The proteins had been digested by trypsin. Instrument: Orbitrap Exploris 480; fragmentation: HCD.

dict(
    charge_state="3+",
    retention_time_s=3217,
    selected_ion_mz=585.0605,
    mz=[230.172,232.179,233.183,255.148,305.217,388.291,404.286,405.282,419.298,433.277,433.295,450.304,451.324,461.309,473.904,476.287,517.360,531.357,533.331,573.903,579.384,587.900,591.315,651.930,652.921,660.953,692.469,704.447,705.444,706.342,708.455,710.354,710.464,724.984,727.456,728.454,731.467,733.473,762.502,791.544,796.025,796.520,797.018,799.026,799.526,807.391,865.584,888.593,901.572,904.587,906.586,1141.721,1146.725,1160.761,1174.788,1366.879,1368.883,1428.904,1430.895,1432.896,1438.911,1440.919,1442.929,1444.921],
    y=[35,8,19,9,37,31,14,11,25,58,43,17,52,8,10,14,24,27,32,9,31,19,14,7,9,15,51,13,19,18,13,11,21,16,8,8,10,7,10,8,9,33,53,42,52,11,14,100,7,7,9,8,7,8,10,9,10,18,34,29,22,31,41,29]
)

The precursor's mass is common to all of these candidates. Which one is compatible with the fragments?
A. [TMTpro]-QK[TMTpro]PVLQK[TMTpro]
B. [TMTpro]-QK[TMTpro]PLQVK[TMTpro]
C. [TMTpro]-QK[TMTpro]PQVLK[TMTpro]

A. b and y ions matched: 13 for A, 8 for B and 8 for C.

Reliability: 99%
Explained peaks: 451.324 [y1] | 579.384 [y2] | 692.469 [y3] | 791.544 [y4] | 888.593 [y5] | 660.953 [y6(2+)] | 433.277 [b1] | 865.584 [b2] | 433.295 [b2(2+)] | 531.357 [b4(2+)] | 1174.788 [b5] | 587.900 [b5(2+)] | 651.930 [b6(2+)] | 405.282 [a1] | 305.217 [intact tag]